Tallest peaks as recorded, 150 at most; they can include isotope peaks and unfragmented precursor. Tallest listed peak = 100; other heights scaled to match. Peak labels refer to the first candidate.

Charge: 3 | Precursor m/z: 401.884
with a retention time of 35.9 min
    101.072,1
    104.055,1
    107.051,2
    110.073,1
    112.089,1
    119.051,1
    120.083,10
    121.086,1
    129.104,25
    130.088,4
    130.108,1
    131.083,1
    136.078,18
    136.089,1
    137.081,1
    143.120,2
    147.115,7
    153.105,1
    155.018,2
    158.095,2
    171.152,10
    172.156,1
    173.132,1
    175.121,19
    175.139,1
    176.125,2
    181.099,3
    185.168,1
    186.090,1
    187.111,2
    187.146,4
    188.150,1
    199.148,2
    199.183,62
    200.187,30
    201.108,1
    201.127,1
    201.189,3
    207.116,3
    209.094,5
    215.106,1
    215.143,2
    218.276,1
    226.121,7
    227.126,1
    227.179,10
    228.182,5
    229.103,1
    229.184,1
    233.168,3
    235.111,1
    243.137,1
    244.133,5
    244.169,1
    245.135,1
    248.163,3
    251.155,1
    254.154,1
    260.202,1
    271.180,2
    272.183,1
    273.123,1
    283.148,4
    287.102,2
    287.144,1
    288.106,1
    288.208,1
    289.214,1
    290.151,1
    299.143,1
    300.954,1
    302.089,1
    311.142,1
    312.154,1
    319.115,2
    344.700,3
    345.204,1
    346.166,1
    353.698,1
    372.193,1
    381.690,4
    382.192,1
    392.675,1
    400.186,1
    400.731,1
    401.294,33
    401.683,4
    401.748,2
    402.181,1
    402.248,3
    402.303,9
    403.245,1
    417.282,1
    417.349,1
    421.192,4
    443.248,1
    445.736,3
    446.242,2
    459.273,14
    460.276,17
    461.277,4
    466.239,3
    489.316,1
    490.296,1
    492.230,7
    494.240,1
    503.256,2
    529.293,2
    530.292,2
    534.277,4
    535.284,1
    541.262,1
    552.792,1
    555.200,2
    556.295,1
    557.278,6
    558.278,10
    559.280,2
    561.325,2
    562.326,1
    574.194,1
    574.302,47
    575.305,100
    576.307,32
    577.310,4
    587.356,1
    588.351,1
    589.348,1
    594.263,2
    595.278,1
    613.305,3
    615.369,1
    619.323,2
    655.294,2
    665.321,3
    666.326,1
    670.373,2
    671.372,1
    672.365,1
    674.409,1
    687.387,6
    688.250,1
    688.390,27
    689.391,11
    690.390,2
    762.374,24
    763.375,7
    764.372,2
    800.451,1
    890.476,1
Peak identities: {"175.121": "y1+ +R", "290.151": "y2+ +D", "421.192": "y3+ +M", "534.277": "y4+ +L", "665.321": "y5+ +M", "762.374": "y6+ +P", "381.690": "y6++", "890.476": "y7+ +K", "445.736": "y7++", "503.256": "y8++ +D", "552.792": "y9++ +V", "199.148": "b2+ +VV", "670.373": "b6+", "158.095": "y1-NH3+", "273.123": "y2-NH3+", "494.240": "y8-H2O++", "171.152": "a2+", "104.055": "imm. M", "112.089": "imm. R-NH3", "172.156": "a2+ 13C", "176.125": "y1+ 13C", "382.192": "y6++ 13C", "535.284": "y4+ 13C", "666.326": "y5+ 13C", "671.372": "b6+ 13C", "763.375": "y6+ 13C", "764.372": "y6+ 13C2"}
Likeliest peptide: VVDKPMLMDR
Reliability: highly likely
Alternative assignments: nothing close
Elemental formula: C51H90N14O15S2
Calculated monoisotopic mass: 1202.6152 Da
Matched intensity: 14%
Cleavages seen: 9 of 9
Protein: AzlC family ABC transporter permease (RAK27_03630, A0AAW9JVR9)
Location: 233-242
Organism: Carnobacterium maltaromaticum
Residues the ladder does not order: none

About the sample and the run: Digestion protease: trypsin. Mass spectrometer: Q Exactive HF-X. Fragmentation method: HCD.